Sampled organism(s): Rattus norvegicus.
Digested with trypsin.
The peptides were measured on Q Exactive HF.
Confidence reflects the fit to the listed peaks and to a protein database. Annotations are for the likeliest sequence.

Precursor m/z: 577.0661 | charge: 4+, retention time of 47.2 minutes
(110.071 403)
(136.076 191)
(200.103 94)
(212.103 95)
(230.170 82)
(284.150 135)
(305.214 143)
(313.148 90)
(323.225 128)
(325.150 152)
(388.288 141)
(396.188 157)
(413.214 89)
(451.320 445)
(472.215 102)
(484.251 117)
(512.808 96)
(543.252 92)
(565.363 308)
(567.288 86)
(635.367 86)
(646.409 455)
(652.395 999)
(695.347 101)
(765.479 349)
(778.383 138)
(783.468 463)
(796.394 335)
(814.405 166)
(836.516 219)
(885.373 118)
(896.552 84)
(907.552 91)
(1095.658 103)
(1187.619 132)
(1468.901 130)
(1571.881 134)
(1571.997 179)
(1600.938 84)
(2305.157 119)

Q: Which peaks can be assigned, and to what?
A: y3 = 652.395; y1 = 451.320; y4 = 765.479; b9-H2O = 796.394; y2 = 565.363; y5 = 836.516; b9 = 814.405; b5-NH3 = 396.188; b4-NH3 = 325.150; tag ion = 305.214; b6 = 484.251; b8-H2O = 695.347; b2 = 200.103; y6 = 907.552; b5 = 413.214; y3-NH3 = 635.367; b7-H2O = 567.288

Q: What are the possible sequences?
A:
* QAAAAATQTIAASQNAAISNK[+304.2071] (0.99)

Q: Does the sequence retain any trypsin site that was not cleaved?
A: None present.

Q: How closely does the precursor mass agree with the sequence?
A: The error is -0.2 ppm relative to the theoretical m/z of 577.0662.